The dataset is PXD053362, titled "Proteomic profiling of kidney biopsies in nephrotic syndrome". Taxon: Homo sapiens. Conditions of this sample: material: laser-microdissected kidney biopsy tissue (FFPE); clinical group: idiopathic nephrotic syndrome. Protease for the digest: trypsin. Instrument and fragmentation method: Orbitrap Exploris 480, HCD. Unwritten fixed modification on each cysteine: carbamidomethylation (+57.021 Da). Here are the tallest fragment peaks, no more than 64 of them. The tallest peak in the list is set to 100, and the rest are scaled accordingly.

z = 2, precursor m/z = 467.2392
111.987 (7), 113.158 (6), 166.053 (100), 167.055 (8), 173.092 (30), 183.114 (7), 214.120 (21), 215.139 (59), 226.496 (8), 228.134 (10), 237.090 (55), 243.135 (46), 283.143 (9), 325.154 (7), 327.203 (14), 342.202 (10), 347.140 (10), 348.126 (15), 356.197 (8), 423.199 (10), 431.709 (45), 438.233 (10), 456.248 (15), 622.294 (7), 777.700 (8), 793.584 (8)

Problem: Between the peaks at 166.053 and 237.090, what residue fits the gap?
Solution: The separation is 71.037, consistent with alanine (A) at residue mass 71.037.

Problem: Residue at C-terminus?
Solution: Methionine, written M.

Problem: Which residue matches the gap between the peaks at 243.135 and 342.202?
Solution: The two peaks differ by 99.067; this matches valine (V), residue mass 99.068.

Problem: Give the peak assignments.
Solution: y1 166.053, y2 237.090, b2 243.135, b3 342.202, b4 456.248, y2-CH4SO 173.092, y3-H2O 347.140, y3-NH3 348.126, b4-H2O 438.233, a2 215.139, internal-VN 214.120, internal-NL 228.134, internal-VNL 327.203, y1 iso1 167.055

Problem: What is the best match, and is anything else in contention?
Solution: LEVNLQAM(ox)
Confidence: 99%

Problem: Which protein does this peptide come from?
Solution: Myosin-9 (MYH9, P35579), residues 1558 to 1565.

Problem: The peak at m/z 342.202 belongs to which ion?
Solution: m/z: 342.202 | Ion: b3 | Description: the first 3 residues (LEV), charge 1+